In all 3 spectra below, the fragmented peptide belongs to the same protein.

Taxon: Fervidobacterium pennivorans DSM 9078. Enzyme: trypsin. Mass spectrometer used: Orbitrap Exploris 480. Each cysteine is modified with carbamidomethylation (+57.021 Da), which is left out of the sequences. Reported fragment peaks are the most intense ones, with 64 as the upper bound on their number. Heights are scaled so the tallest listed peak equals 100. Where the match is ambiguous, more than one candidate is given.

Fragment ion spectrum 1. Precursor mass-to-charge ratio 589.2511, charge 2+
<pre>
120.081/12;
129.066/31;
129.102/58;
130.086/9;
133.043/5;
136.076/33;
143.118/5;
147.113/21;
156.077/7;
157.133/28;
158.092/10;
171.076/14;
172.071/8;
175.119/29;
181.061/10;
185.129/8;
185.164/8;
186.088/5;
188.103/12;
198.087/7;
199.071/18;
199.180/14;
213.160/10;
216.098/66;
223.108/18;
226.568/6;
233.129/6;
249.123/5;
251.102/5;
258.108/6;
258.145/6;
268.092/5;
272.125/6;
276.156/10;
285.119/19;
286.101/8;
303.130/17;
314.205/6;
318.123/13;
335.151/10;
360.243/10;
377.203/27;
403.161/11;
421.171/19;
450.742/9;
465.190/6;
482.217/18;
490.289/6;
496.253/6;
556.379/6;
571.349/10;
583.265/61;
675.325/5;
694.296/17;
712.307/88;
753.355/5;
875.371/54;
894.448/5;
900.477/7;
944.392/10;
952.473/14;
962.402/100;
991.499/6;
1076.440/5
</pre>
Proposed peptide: TNSYETFCR 0.99
Peak annotations: y1 175.119; y2 335.151; y3 482.217; y4 583.265; y5 712.307; y6 875.371; y7 962.402; y8 1076.440; b2 216.098; b3 303.130; y1-NH3 158.092; y2-NH3 318.123; y3-NH3 465.190; y5-H2O 694.296; y7-H2O 944.392; b2-H2O 198.087; b2-NH3 199.071; b3-H2O 285.119; b3-NH3 286.101; a2 188.103; internal-SY-CO 223.108; internal-TF 249.123; internal-SY 251.102; F immonium 120.081; C(cam) immonium 133.043; Y immonium 136.076

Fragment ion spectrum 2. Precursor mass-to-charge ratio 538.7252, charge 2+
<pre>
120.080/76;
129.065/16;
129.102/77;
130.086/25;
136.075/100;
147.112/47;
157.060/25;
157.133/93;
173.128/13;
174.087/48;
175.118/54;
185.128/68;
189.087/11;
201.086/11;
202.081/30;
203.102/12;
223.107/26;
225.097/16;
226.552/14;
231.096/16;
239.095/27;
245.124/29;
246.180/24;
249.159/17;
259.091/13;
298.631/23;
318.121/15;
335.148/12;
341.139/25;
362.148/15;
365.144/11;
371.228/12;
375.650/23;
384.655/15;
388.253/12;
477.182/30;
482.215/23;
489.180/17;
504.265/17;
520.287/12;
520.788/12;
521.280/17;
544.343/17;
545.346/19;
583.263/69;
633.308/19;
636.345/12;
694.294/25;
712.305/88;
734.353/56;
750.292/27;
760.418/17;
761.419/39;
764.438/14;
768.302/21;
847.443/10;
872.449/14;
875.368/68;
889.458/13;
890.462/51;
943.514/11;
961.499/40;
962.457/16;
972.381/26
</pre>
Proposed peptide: NSYETFCR 0.99
Peak annotations: y1 175.118; y2 335.148; y3 482.215; y4 583.263; y5 712.305; y6 875.368; b2 202.081; b3 365.144; y2-NH3 318.121; y5-H2O 694.294; a2 174.087; F immonium 120.080; Y immonium 136.075

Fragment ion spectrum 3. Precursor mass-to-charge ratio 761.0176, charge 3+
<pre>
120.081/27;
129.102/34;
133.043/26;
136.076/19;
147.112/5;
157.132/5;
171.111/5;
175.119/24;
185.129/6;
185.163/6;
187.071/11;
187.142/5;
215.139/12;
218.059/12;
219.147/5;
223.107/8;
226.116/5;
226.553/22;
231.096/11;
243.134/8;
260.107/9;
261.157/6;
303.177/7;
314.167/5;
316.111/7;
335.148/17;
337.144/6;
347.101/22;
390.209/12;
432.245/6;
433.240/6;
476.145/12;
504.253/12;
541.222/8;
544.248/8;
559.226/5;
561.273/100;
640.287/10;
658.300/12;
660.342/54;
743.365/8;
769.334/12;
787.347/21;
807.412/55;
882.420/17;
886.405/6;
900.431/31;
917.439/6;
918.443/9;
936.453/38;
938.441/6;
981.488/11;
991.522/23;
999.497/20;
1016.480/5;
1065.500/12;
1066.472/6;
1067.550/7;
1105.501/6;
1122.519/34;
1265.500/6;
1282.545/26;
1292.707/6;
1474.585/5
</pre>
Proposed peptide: EDGKEVEIVCGEEFVGNSQR 0.99
Peak annotations: y1 175.119; y2 303.177; y3 390.209; y4 504.253; y5 561.273; y6 660.342; y7 807.412; y8 936.453; y9 1065.500; y10 1122.519; y11 1282.545; b6 658.300; b7 787.347; b8 900.431; b9 999.497; y5-NH3 544.248; y8-H2O 918.443; b5-H2O 541.222; b6-H2O 640.287; b7-H2O 769.334; b8-H2O 882.420; b9-H2O 981.488; internal-GE 187.071; internal-EI-CO 215.139; internal-CG 218.059; internal-EI 243.134; internal-VC 260.107; internal-GEE 316.111; internal-CGE 347.101; internal-CGEE 476.145; F immonium 120.081; C(cam) immonium 133.043

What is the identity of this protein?
Pyruvate kinase (Ferpe_1273, H9UCW0).

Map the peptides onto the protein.
EDGKEVEIVCGEEFVGNSQR (84-103), TNSYETFCR (399-407), NSYETFCR (400-407).

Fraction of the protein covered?
They account for 29 of the protein's 471 residues (6%).